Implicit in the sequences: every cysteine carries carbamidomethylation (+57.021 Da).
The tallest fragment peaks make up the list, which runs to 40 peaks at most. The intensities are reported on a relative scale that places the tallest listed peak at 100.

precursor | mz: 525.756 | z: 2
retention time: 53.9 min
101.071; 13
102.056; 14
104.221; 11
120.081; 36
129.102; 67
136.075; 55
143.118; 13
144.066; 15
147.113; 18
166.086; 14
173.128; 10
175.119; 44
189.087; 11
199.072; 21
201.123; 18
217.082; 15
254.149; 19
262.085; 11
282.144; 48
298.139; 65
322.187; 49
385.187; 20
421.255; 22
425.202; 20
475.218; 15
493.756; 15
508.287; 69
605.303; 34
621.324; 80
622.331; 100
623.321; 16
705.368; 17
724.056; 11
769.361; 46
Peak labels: 175.119 y1 +R, 322.187 y2 +F, 421.255 y3 +V, 508.287 y4 +S, 622.331 y5 +N, 769.361 y6 +M[Oxidation], 385.187 y6(2+), 282.144 b3 +[Gln->pyro-Glu]-QAV, 605.303 y5-17, 705.368 y6-64, 254.149 a3, 493.756 parent-64(2+), 262.085 internal M[Oxidation]N, 101.071 immonium Q, 120.081 immonium F
Ranked matches:
- [Gln->pyro-Glu]-QAVM[Oxidation]NSVFR (prob. 0.99)
Mods: cyclisation to pyroglutamate on the N-terminus and oxidation on M4
Calculated mass: 1049.4964 Da
Intensity explained: 53%
Source protein: RNA-binding protein 7 (Rbm7, Q9CQT2)
Location: 144-152
Taxon: Mus musculus
Residues the ladder does not order: Q1-V3

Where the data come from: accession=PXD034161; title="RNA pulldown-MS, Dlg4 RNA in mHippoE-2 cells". The sample is from Mus musculus. Sample conditions: strain: mHippoE-2; material: hippocampal cell line lysate; extract: RNA pulldown, streptavidin-agarose, biotin elution. Cleaved with trypsin. The peptides were measured on Q Exactive HF.